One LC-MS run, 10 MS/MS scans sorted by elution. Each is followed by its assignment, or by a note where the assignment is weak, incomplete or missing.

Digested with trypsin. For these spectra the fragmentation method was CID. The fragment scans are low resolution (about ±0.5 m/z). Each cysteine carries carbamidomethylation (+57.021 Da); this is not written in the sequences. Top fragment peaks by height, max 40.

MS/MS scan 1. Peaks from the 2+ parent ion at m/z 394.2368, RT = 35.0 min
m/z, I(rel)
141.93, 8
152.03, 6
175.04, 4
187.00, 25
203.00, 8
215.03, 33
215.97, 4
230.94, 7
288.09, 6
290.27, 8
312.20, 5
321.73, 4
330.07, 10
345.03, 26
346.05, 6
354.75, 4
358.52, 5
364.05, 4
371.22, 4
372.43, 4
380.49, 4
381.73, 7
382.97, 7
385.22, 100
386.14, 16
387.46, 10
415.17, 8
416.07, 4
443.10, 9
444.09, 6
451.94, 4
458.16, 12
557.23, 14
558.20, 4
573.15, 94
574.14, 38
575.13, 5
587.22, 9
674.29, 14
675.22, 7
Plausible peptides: {"LTDIGIR": "95%"}
PTMs: none
Labelled peaks: 175.04 = y1, 187.00 = a2, 215.03 = b2, 288.09 = y2, 330.07 = b3, 345.03 = y3, 385.22 = parent-H2O++, 415.17 = a4, 443.10 = b4, 458.16 = y4, 573.15 = y5, 574.14 = y5 isotope, 674.29 = y6, 675.22 = y6 isotope

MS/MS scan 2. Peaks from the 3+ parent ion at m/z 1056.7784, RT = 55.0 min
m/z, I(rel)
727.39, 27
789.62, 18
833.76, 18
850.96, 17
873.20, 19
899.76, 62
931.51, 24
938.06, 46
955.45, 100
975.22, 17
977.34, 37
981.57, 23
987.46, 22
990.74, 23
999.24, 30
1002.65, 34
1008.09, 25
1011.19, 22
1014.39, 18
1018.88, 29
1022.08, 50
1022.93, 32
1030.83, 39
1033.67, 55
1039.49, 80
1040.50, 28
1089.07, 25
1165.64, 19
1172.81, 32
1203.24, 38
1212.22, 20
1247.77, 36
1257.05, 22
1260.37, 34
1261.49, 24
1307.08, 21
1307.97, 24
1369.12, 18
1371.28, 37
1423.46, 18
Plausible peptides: {"DGPMCMHDNQGGAPNYYPNSFSAPEQQR": "30%"}
Labelled peaks: 850.96 = y14++, 873.20 = b16++, 899.76 = y15++, 1212.22 = b22-H2O++, 1260.37 = y11, 1261.49 = y11 isotope, 1371.28 = b13, 1423.46 = y12

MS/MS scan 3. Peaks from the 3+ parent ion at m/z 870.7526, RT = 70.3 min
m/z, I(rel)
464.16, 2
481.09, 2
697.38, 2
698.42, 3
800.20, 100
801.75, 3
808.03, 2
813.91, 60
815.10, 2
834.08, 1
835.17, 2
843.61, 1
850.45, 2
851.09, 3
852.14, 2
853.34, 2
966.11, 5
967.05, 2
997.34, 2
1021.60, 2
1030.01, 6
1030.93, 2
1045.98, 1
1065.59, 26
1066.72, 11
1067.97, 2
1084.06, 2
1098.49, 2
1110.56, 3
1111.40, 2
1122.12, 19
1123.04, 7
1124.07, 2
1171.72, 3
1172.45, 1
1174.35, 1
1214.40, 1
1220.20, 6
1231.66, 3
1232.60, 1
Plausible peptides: {"GNPVIAQWEEVEDASEEAPLRDR": "90%"}
PTMs: none
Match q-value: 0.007
Labelled peaks: 800.20 = y14-NH3++, 966.11 = y16++, 1030.01 = y17++, 1065.59 = y18++, 1122.12 = y19++, 1171.72 = y20++, 1220.20 = y21++

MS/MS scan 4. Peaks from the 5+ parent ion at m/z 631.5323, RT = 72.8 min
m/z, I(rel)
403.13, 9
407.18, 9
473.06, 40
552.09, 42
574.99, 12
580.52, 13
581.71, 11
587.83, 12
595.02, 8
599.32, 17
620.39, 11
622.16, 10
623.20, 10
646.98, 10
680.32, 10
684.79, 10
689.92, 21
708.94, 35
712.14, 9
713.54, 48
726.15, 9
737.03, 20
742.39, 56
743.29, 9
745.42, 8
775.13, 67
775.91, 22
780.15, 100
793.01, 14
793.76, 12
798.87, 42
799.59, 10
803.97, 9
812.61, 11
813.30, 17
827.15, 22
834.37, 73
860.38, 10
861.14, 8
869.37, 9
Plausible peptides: not identified

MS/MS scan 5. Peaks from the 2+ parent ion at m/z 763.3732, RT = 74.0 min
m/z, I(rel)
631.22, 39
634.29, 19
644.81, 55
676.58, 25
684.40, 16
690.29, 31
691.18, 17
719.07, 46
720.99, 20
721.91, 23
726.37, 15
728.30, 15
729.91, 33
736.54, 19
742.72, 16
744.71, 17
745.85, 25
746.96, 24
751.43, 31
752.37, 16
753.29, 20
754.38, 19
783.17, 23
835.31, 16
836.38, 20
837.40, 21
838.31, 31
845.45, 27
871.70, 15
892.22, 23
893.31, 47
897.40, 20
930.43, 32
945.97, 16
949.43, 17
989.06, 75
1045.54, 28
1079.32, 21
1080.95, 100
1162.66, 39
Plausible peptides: not identified

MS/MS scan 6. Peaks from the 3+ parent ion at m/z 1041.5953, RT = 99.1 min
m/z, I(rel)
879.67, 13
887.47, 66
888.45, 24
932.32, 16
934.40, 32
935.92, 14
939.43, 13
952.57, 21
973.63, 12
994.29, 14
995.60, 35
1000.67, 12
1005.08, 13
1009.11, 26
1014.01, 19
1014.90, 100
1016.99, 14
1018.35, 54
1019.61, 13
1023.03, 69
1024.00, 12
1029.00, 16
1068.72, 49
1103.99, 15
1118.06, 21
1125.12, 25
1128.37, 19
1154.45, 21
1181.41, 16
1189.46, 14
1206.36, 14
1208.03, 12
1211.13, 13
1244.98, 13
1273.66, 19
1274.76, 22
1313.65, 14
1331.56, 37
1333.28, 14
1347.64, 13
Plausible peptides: no peptide assigned

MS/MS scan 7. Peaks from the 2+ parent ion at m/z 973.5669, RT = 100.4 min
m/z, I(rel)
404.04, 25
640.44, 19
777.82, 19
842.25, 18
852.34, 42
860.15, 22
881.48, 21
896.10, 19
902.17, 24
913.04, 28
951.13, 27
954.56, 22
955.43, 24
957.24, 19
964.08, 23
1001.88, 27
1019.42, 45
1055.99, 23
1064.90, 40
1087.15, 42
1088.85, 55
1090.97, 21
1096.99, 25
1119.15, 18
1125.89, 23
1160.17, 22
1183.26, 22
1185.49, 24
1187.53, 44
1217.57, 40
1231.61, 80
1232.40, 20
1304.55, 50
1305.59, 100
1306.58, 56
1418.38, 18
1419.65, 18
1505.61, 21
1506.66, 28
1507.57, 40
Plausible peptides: unidentified

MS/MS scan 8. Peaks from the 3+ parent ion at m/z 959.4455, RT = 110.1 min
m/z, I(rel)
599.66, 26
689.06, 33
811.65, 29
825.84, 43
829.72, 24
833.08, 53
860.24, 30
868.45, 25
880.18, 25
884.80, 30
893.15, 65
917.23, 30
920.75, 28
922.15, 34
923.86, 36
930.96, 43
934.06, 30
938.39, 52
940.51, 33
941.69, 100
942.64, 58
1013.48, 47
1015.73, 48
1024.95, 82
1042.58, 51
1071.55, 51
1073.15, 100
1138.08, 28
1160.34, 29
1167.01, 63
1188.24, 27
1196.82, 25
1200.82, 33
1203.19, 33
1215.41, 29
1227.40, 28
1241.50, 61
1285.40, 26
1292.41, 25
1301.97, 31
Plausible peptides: no peptide assigned

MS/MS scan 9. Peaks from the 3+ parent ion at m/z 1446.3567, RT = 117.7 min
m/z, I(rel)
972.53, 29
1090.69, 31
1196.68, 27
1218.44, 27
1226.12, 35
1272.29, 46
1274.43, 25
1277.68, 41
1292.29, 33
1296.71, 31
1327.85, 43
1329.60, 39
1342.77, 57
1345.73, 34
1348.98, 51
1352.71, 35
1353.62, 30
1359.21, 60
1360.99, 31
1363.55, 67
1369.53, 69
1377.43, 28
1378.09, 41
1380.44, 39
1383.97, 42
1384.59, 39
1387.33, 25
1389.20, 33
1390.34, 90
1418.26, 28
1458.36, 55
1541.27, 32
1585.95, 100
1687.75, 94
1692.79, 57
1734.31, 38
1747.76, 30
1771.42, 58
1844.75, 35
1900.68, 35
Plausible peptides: unidentified

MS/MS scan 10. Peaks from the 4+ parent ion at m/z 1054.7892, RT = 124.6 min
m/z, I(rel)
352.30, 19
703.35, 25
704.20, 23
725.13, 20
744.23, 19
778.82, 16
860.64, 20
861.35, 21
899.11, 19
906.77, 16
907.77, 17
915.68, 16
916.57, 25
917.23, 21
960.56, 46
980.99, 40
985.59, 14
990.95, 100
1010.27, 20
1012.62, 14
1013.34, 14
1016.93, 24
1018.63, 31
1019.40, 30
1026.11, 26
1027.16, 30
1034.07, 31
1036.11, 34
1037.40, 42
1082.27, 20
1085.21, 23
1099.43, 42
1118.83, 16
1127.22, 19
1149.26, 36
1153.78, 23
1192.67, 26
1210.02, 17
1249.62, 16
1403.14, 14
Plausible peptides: {"VFLVGDYSSSAEFFVTVAVFAFLYSMGALATYIFLQNK": "60%"}
Labelled peaks: 778.82 = y14++, 860.64 = y15++, 917.23 = y16++, 960.56 = b18++, 990.95 = y17++, 1010.27 = b19++, 1026.11 = y18++, 1037.40 = b10-H2O, 1099.43 = y19++, 1149.26 = y20++, 1192.67 = b22++ or y10-H2O, 1249.62 = b23++